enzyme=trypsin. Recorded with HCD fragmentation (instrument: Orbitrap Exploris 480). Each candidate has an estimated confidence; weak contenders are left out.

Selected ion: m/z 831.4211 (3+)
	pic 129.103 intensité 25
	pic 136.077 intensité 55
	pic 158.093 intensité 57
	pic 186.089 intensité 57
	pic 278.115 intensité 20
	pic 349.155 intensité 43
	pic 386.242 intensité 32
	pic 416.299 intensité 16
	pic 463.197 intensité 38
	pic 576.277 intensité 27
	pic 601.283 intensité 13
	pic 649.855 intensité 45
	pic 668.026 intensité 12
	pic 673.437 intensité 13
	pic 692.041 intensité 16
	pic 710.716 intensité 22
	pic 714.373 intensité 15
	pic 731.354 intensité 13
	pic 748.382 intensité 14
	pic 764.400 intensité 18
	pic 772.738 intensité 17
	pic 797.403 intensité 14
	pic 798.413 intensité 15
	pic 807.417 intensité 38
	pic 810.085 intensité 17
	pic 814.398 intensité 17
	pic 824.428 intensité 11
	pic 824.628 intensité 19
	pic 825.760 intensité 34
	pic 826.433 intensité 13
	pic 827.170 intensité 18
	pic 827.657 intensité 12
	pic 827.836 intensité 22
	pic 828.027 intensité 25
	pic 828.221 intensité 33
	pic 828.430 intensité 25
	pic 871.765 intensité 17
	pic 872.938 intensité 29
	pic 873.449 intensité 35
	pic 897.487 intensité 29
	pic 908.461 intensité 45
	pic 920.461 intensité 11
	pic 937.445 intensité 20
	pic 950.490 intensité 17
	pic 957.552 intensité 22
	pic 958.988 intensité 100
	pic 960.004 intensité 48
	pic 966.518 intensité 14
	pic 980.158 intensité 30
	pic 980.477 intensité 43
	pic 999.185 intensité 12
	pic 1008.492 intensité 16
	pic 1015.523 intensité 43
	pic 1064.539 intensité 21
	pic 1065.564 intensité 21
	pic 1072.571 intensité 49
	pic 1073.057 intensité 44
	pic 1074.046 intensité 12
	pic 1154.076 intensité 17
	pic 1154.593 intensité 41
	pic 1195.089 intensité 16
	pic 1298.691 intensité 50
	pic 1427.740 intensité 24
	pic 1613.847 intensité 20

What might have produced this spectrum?
NAYNITAMSVEPEDFHKEIRK
Confidence: confident

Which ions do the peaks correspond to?
y16(2+): 958.988
b2: 186.089
a2: 158.093
Y immonium: 136.077
y10: 1298.691
y8: 1072.571
y10(2+): 649.855
y15(2+): 908.461
b3: 349.155
y17(2+): 1015.523
b4: 463.197
y13(2+): 807.417
y14(2+): 872.938
b5: 576.277
y1-18: 129.103
y11: 1427.740
y7: 957.552
y13: 1613.847
internal-YN: 278.115
y19(2+): 1154.076
y3: 416.299
y11(2+): 714.373
y13-18(2+): 798.413
y5: 673.437

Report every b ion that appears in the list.
b2, b3, b4 and b5.

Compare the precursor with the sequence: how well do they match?
theoretical_mz=831.4128; error=+10.0 ppm.

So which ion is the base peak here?
The identity of the m/z 958.988 peak is y16(2+): the last 16 residues (TAMSVEPEDFHKEIRK), charge 2+.

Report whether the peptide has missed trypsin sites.
The sequence shows 2: after K17 and R20.